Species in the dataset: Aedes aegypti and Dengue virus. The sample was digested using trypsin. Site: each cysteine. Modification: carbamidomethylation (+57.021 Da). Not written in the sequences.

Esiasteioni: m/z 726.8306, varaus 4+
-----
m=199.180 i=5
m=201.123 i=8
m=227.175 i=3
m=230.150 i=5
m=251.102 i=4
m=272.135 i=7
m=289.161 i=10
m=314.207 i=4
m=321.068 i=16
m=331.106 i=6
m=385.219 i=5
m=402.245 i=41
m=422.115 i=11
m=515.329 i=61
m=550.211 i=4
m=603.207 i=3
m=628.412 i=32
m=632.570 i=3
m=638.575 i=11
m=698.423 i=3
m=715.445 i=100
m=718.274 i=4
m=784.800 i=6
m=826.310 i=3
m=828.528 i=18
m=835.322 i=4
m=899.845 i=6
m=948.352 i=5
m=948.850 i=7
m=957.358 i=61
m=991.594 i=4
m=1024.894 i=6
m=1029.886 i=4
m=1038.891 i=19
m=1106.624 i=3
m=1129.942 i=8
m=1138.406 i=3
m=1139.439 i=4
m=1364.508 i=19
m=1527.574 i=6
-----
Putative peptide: CCTKPESERM(diox)PCTEDYLSLILNR (prob. 80%)
Fragment annotation: 715.45 -> y6, 957.36 -> b15^2, 515.33 -> y4, 402.25 -> y3, 628.41 -> y5, 1038.89 -> b16^2, 828.53 -> y7, 321.07 -> b2, 422.12 -> b3, 638.58 -> b15^3, 289.16 -> y2, 1129.94 -> b18-18^2, 201.12 -> int. LS, 272.14 -> y2-17, 948.85 -> b15-17^2, 899.85 -> b14^2, 784.80 -> b12^2, 385.22 -> y3-17, 948.35 -> b15-18^2, 199.18 -> int. LI-28, 230.15 -> int. TK, 835.32 -> b13^2, 314.21 -> int. LSL, 1029.89 -> b16-18^2, 991.59 -> y8, 550.21 -> b4, 1106.62 -> y9, 227.18 -> int. LI, 603.21 -> int. PCTED, 698.42 -> y6-17